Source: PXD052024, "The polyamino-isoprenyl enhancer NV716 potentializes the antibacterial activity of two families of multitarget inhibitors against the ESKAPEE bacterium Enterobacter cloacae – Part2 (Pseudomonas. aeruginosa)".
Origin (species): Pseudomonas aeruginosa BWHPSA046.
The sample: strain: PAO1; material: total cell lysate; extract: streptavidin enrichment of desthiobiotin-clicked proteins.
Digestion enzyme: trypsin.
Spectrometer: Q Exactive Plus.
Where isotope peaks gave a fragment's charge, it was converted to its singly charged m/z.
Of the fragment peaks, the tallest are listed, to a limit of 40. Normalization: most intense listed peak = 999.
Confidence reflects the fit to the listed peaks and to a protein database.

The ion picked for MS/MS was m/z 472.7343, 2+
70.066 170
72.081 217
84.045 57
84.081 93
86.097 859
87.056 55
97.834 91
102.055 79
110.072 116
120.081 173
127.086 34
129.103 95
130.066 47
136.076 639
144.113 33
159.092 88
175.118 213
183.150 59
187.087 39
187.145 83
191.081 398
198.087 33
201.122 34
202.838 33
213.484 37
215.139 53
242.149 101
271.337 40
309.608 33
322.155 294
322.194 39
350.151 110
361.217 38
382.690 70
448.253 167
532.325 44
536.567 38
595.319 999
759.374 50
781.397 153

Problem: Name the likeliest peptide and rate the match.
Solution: YWFSVSR
Estimated confidence: firm, 99%

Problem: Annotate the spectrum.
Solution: 595.32 [y5] | 136.08 [imm Y] | 322.16 [a2] | 72.08 [imm V] | 175.12 [y1] | 120.08 [imm F] | 448.25 [y4] | 781.40 [y6] | 350.15 [b2] | 159.09 [imm W] | 382.69 [y6-17^2] | 361.22 [y3]

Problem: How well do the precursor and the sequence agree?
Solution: Computed m/z 472.7349, giving -1.2 ppm error.

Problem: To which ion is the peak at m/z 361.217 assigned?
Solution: The peak at m/z 361.217 belongs to y3, i.e. the last 3 residues (VSR), charge 1+.